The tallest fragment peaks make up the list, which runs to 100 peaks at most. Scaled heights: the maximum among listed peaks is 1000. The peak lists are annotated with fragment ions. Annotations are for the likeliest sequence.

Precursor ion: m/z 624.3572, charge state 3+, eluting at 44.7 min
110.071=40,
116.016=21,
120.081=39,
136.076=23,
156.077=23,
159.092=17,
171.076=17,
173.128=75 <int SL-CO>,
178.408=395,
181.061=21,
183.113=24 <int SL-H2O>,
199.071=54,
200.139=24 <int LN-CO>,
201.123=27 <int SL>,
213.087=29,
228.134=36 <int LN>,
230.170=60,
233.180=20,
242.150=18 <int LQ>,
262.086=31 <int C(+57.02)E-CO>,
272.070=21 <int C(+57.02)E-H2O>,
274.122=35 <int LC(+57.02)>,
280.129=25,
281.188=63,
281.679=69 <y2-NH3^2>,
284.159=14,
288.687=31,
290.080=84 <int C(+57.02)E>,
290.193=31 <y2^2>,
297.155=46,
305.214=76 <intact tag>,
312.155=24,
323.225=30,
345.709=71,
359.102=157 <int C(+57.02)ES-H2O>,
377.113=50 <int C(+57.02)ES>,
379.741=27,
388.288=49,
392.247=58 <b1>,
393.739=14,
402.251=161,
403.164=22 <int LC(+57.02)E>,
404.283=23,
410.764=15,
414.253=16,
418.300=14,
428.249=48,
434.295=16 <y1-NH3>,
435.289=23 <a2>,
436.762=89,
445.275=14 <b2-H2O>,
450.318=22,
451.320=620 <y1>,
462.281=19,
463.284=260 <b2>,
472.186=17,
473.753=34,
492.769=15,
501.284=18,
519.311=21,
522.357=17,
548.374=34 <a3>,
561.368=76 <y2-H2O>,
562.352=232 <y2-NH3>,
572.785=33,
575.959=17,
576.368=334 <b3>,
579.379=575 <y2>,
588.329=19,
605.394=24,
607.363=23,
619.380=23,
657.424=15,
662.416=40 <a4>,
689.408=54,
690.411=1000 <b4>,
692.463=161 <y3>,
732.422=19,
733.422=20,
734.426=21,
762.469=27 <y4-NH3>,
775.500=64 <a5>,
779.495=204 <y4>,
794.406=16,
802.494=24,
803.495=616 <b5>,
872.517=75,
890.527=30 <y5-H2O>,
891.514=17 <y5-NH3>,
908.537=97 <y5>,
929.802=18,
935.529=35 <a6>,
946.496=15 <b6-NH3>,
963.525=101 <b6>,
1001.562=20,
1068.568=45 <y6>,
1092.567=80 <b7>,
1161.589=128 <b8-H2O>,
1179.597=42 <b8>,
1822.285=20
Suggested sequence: (+304.21)-SALNLC(+57.02)ESLQK(+304.21)
Confidence: 0.99
Modified residues: a TMTpro tag on the N-terminus, carbamidomethylation on C6 and a TMTpro tag on K11
Formula: C68[13C]14H141N17[15N]4O25S
Calculated monoisotopic mass: 1870.0479 Da
Precursor error: +1.0 ppm
Intensity explained: 73%
Bonds covered: 10 of 10
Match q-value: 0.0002
Species: Homo sapiens
Specificity: one end was not made by the enzyme

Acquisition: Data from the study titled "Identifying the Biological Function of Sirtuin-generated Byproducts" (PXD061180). Species: Homo sapiens. Experimental condition: strain: HCT116; material: cell lysate; extract: soluble fraction after 48-58 °C heat gradient; multiplexed treatments: water control, O-acetyl-ADP-ribose, ADP-ribose, nicotinamide, NAD, AMP (1 mM each). The protein sample was treated with trypsin for digestion. Instrument = Orbitrap Fusion Lumos; fragmentation = HCD.